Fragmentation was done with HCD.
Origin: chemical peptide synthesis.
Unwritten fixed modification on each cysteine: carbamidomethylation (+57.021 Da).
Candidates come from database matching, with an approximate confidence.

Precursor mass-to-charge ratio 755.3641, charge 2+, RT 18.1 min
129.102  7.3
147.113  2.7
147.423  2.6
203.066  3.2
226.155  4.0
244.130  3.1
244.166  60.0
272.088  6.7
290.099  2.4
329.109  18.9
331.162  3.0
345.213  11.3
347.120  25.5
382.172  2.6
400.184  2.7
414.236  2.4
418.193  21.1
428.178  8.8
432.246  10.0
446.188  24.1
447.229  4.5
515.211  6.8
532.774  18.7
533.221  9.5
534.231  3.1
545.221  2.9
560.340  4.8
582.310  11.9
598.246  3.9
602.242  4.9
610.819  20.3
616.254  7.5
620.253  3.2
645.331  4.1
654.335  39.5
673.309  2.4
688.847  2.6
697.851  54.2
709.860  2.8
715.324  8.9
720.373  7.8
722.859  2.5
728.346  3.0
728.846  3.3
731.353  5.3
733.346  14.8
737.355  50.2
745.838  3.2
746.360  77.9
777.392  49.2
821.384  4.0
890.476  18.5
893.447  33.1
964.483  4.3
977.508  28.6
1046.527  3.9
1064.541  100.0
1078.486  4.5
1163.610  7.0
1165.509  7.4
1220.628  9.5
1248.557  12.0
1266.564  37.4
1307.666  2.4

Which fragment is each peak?
147.113: y1, 244.166: y2, 345.213: y3, 432.246: y4, 560.340: y5, 720.373: y6, 777.392: y7, 890.476: y8, 977.508: y9, 1064.541: y10, 532.774: y10 2+, 1163.610: y11, 582.310: y11 2+, 1220.628: y12, 610.819: y12 2+, 1307.666: y13, 654.335: y13 2+, 697.851: y14 2+, 203.066: b2, 290.099: b3, 347.120: b4, 446.188: b5, 533.221: b6, 620.253: b7, 1078.486: b11, 1165.509: b12, 1266.564: b13, 129.102: y1-H2O, 226.155: y2-H2O, 414.236: y4-H2O, 1046.527: y10-H2O, 645.331: y13-H2O 2+, 688.847: y14-H2O 2+, 272.088: b3-H2O, 329.109: b4-H2O, 428.178: b5-H2O, 515.211: b6-H2O, 602.242: b7-H2O, 715.324: b8-H2O, 1248.557: b13-H2O, 673.309: b14-H2O 2+, 418.193: a5, 746.360: precursor-H2O 2+, 244.130: int(SGV), 331.162: int(SSGV)

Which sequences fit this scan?
DSSGVSSLGCKSTPK
ID confidence: 99%

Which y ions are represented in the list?
y1, y2, y3, y4, y5, y6, y7, y8, y9, y10, y11, y12, y13 and y14.

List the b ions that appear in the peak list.
b2, b3, b4, b5, b6, b7, b11, b12 and b13.

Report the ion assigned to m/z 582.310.
The peak at m/z 582.310 is y11 2+: the last 11 residues (VSSLGCKSTPK), charge 2+.

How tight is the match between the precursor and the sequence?
theoretical_mz=755.3643; error=-0.3 ppm.